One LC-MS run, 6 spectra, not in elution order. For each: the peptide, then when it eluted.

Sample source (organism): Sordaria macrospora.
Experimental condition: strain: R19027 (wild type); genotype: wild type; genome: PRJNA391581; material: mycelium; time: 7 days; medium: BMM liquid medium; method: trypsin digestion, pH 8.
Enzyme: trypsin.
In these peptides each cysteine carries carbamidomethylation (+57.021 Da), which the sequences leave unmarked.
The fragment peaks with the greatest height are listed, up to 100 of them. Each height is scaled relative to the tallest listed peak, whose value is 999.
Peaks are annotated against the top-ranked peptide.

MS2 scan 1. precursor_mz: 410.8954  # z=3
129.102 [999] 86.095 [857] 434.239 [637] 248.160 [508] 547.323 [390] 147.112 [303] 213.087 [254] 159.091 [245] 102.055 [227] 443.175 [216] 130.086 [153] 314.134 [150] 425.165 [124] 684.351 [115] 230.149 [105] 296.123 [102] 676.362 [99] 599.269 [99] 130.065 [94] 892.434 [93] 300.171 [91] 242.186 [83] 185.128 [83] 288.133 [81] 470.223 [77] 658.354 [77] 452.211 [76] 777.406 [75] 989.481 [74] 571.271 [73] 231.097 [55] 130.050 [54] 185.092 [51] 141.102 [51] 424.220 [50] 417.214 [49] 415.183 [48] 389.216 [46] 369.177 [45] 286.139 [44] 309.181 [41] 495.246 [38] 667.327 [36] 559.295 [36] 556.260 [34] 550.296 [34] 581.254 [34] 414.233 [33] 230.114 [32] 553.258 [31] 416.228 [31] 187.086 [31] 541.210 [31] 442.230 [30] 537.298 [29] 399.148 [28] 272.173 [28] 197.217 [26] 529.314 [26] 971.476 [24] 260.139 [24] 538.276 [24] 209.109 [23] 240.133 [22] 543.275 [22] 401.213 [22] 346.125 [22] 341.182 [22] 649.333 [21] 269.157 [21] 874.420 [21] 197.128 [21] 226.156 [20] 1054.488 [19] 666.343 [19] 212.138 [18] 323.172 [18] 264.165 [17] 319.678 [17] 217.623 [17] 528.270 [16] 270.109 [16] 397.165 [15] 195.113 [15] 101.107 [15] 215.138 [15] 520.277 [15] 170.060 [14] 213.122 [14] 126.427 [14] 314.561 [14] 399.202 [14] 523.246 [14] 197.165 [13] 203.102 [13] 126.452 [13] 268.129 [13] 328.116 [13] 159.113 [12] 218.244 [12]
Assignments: 147.112 y1, 248.160 y2, 434.239 y3, 217.623 y3 2+, 547.323 y4, 676.362 y5, 777.406 y6, 389.216 y6 2+, 892.434 y7, 989.481 y8, 495.246 y8 2+, 559.295 y9 2+, 242.186 b2, 684.351 b6, 129.102 y1-H2O, 130.086 y1-NH3, 230.149 y2-H2O, 416.228 y3-H2O, 417.214 y3-NH3, 209.109 y3-NH3 2+, 529.314 y4-H2O, 658.354 y5-H2O, 874.420 y7-H2O, 971.476 y8-H2O, 550.296 y9-H2O 2+, 537.298 b5-H2O, 269.157 b5-H2O 2+, 666.343 b6-H2O, 667.327 b6-NH3, 185.092 int(PD-CO), 203.102 int(TE-CO), 213.087 int(PD), 226.156 int(KP), 231.097 int(TE), 260.139 int(WT-CO), 272.173 int(IW-CO), 288.133 int(WT), 296.123 int(PDT-H2O), 300.171 int(IW), 314.134 int(PDT), 341.182 int(KPD), 346.125 int(DTE), 401.213 int(IWT), 442.230 int(KPDT), 443.175 int(PDTE), 556.260 int(PDTEI), 86.095 imm(L/I), 101.107 imm(K), 102.055 imm(E), 159.091 imm(W)
Matches: {"LKPDTEIWTK": "99%"}
tR = 29.3 min

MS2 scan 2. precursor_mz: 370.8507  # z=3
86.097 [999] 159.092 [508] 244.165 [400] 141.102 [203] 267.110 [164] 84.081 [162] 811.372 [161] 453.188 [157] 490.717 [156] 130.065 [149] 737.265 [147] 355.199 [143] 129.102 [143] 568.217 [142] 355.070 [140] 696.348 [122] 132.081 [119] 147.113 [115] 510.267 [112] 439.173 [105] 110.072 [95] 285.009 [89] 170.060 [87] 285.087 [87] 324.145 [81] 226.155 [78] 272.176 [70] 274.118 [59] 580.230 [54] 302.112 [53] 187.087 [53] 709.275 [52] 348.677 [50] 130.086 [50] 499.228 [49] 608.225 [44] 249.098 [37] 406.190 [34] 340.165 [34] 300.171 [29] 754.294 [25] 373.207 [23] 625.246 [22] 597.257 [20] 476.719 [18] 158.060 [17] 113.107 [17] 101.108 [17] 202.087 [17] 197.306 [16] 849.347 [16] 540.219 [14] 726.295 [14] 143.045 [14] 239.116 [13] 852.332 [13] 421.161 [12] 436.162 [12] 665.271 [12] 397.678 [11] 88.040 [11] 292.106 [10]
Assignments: 147.113 y1, 244.165 y2, 373.207 y3, 510.267 y4, 696.348 y5, 348.677 y5 2+, 811.372 y6, 406.190 y6 2+, 499.228 y7 2+, 300.171 b2, 129.102 y1-H2O, 130.086 y1-NH3, 226.155 y2-H2O, 355.199 y3-H2O, 340.165 y5-NH3 2+, 397.678 y6-NH3 2+, 490.717 y7-NH3 2+, 272.176 a2, 239.116 int(HE-CO), 249.098 int(HE-H2O), 267.110 int(HE), 274.118 int(WD-CO), 302.112 int(WD), 324.145 int(WH), 439.173 int(DWH), 453.188 int(WHE), 568.217 int(DWHE), 84.081 imm(K-NH3), 86.097 imm(L/I), 88.040 imm(D), 101.108 imm(K), 110.072 imm(H), 159.092 imm(W)
Matches: {"LWDWHEPK": "99%"}
tR = 37.3 min

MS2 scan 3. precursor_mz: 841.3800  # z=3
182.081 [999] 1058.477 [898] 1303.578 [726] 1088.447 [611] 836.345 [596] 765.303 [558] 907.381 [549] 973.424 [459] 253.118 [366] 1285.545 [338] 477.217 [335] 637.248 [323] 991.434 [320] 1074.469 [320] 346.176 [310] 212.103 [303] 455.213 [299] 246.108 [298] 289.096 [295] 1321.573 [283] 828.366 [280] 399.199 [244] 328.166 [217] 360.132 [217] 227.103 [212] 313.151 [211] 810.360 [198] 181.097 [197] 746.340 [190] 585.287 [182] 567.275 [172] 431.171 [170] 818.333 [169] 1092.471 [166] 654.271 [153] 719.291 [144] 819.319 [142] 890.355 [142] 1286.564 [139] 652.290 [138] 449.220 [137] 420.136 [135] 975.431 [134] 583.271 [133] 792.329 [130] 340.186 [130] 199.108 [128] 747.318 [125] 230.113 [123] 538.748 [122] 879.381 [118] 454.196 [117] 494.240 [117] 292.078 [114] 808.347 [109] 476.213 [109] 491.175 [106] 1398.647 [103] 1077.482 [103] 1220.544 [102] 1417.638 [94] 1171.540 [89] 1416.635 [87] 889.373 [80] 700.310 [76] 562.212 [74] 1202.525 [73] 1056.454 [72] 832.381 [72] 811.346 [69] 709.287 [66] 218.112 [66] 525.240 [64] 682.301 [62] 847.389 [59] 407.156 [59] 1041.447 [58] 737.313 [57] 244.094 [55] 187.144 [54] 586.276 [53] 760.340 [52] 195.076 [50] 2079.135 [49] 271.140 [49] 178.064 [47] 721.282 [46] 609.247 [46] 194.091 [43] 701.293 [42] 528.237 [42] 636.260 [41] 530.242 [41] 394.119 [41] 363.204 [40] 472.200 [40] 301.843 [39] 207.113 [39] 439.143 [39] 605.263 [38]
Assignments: 182.081 y1, 253.118 y2, 890.355 y7, 1088.447 y9, 246.108 b3, 472.200 b5, 585.287 b6, 700.310 b7, 828.366 b8, 991.434 b9, 1092.471 b10, 1220.544 b11, 1321.573 b12, 1285.545 y11-NH3, 454.196 b5-H2O, 567.275 b6-H2O, 682.301 b7-H2O, 810.360 b8-H2O, 811.346 b8-NH3, 973.424 b9-H2O, 1074.469 b10-H2O, 1202.525 b11-H2O, 1303.578 b12-H2O, 1417.638 b13-NH3, 218.112 a3, 271.140 int(QAA), 328.166 int(PTF-H2O), 340.186 int(PEL), 346.176 int(PTF), 360.132 int(CQA), 407.156 int(DQY), 420.136 int(MCQ), 431.171 int(CQAA), 439.143 int(FMC), 455.213 int(PELD), 477.217 int(PTFM), 491.175 int(MCQA), 583.271 int(PELDQ), 637.248 int(PTFMC), 765.303 int(PTFMCQ)
Matches: {"SGTPELDQYTQTIPTFMCQAAY": "99%"}
tR = 96.4 min

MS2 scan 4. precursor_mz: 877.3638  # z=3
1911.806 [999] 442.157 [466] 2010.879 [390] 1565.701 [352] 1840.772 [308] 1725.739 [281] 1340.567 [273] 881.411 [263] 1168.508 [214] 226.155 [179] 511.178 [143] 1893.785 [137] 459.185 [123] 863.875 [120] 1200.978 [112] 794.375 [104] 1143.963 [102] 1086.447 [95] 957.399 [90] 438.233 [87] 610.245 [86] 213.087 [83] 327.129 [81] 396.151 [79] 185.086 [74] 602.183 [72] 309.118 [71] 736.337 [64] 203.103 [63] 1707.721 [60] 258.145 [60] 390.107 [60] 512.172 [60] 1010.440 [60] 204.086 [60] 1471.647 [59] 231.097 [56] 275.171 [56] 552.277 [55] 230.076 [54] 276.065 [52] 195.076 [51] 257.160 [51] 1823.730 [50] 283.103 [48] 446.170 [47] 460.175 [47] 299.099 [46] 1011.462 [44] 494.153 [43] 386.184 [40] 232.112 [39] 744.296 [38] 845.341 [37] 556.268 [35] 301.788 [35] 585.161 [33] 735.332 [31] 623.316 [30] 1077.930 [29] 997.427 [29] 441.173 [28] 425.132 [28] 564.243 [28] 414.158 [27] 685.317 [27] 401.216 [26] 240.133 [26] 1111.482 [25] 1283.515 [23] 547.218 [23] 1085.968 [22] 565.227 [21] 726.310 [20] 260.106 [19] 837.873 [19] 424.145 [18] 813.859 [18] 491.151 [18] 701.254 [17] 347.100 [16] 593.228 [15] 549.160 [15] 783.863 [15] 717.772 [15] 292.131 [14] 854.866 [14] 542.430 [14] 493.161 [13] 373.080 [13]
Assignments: 275.171 y2, 438.233 y3, 552.277 y4, 623.316 y5, 794.375 y7, 881.411 y8, 1010.440 y9, 1168.508 y11, 1340.567 y13, 1565.701 y15, 1725.739 y16, 1840.772 y17, 1911.806 y18, 2010.879 y19, 1085.968 y20 2+, 231.097 b2, 257.160 y2-H2O, 258.145 y2-NH3, 1707.721 y16-H2O, 854.866 y16-NH3 2+, 1823.730 y17-NH3, 1893.785 y18-H2O, 997.427 y19-NH3 2+, 213.087 b2-H2O, 327.129 b3-H2O, 442.157 b4-H2O, 602.183 b5-H2O, 701.254 b6-H2O, 203.103 a2, 226.155 int(PK), 230.076 int(ND), 232.112 int(CV-CO), 260.106 int(CV), 276.065 int(DC), 292.131 int(YQ), 347.100 int(ADC), 386.184 int(CPK), 390.107 int(NDC), 446.170 int(DCVA), 491.151 int(TNDC), 556.268 int(PKGDGT)
Matches: {"ETNDCVADCPKGDGTESGNANYQK": "99%"}
tR = 13.4 min

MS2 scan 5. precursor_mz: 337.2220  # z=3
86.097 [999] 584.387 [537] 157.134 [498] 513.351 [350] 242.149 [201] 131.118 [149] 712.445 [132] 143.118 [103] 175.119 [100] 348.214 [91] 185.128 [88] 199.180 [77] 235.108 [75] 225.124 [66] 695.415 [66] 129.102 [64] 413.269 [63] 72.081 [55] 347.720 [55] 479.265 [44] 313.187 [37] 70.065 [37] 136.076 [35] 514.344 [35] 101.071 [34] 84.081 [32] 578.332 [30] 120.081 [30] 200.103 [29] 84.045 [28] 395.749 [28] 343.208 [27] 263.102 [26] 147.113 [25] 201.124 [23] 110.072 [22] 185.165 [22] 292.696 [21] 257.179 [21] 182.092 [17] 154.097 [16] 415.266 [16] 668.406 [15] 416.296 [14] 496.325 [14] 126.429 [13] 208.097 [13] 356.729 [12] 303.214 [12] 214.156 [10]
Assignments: 175.119 y1, 303.214 y2, 416.296 y3, 513.351 y4, 257.179 y4 2+, 584.387 y5, 292.696 y5 2+, 712.445 y6, 356.729 y6 2+, 413.269 y7 2+, 185.128 b2, 496.325 y4-NH3, 695.415 y6-NH3, 348.214 y6-NH3 2+, 157.134 a2, 200.103 int(QA), 214.156 int(LQ-CO), 242.149 int(LQ), 313.187 int(LQA), 70.065 imm(P), 84.045 imm(Q-NH3), 84.081 imm(K-NH3), 86.097 imm(L/I), 101.071 imm(Q)
Matches: {"ALLQAPLKR": "99%"}
tR = 24.7 min

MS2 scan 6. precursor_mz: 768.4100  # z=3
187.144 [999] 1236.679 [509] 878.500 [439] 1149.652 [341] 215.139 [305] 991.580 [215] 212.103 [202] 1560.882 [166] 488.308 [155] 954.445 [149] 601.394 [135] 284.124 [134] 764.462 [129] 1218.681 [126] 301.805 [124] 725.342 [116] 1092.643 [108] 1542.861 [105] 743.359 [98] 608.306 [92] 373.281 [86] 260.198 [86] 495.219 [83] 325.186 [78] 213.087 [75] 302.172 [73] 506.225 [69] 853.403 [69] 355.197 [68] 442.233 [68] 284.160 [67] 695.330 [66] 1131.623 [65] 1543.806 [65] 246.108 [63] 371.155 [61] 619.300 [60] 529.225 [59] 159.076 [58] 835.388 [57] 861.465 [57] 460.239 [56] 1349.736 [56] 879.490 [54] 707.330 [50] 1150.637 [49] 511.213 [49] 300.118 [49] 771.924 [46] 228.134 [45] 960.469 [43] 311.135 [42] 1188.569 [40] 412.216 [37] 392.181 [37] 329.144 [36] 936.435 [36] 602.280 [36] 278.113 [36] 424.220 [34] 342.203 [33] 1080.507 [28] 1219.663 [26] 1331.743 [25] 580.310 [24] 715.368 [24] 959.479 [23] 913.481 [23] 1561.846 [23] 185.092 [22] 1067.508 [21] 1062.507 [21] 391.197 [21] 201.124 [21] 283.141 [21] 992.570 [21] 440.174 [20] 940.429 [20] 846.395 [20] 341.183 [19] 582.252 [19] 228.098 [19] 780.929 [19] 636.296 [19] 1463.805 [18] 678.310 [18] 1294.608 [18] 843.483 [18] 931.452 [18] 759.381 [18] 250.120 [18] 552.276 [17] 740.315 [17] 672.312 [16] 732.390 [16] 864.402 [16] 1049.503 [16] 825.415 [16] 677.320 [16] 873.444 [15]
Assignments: 260.198 y2, 373.281 y3, 187.144 y3 2+, 488.308 y4, 601.394 y5, 764.462 y6, 878.500 y7, 991.580 y8, 1092.643 y9, 1149.652 y10, 1236.679 y11, 1463.805 y13, 1560.882 y14, 780.929 y14 2+, 215.139 b2, 302.172 b3, 460.239 b5, 672.312 b7, 743.359 b8, 954.445 b10, 861.465 y7-NH3, 1131.623 y10-H2O, 1218.681 y11-H2O, 1219.663 y11-NH3, 1331.743 y12-H2O, 1542.861 y14-H2O, 771.924 y14-H2O 2+, 913.481 y17-H2O 2+, 284.160 b3-H2O, 355.197 b4-H2O, 442.233 b5-H2O, 725.342 b8-H2O, 936.435 b10-H2O, 1294.608 b14-H2O, 715.368 a8, 159.076 int(SA), 185.092 int(SP), 201.124 int(IS), 212.103 int(PN), 213.087 int(PD), 228.098 int(SAS-H2O), 228.134 int(NL), 246.108 int(SAS), 250.120 int(NY-CO), 278.113 int(NY), 283.141 int(APN), 284.124 int(PDA), 300.118 int(SPD), 325.186 int(PNL), 342.203 int(LDL), 371.155 int(ASPD), 391.197 int(INY), 392.181 int(YLD), 412.216 int(PNLS), 495.219 int(PDAPN), 506.225 int(NYLD), 608.306 int(PDAPNL)
Matches: {"TISASPDAPNLSGTINYLDLLK": "99%"}
tR = 91.8 min